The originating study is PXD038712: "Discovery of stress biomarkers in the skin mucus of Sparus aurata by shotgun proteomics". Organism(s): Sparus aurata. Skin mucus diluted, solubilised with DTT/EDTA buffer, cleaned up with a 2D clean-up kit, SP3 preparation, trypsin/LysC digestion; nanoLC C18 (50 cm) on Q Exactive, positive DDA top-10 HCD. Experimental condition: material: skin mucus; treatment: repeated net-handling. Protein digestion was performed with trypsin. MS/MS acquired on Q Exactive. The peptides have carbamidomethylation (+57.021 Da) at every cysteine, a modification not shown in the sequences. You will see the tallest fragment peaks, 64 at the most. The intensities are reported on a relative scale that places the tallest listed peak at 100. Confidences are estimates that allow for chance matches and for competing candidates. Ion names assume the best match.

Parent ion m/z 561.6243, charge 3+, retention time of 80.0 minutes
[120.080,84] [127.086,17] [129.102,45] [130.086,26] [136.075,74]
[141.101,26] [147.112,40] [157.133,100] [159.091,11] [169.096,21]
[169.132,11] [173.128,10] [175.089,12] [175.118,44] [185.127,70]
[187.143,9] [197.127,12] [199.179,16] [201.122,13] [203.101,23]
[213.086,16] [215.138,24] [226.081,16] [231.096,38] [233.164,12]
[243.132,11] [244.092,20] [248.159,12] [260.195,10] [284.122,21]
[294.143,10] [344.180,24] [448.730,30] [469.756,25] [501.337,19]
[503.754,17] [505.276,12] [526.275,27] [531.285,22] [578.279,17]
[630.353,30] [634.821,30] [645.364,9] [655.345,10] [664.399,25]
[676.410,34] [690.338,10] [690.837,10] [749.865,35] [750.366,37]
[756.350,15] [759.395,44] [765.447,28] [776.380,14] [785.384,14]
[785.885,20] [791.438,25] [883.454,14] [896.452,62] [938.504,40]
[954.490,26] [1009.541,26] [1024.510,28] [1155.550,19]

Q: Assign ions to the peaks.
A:
* 175.12 = y1
* 531.29 = y4
* 630.35 = y5
* 759.40 = y6
* 896.45 = y7
* 448.73 = y7++
* 1024.51 = y8
* 1155.55 = y9
* 578.28 = y9++
* 634.82 = y10++
* 749.87 = y12++
* 785.38 = y13++
* 185.13 = b2
* 503.75 = y8-H2O++
* 690.34 = y11-H2O++
* 776.38 = y13-H2O++
* 157.13 = a2
* 344.18 = TEL internal
* 690.84 = y11-H2O++ iso1
* 750.37 = y12++ iso1
* 785.89 = y13++ iso1

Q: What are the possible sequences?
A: LATELMQHEVNLER, 99%

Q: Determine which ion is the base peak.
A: The peak at m/z 157.133 is assigned to a2, which represents the first 2 residues (LA), charge 1+, minus CO.

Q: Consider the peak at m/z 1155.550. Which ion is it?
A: m/z 1155.550 corresponds to y9, i.e. the last 9 residues (MQHEVNLER), charge 1+.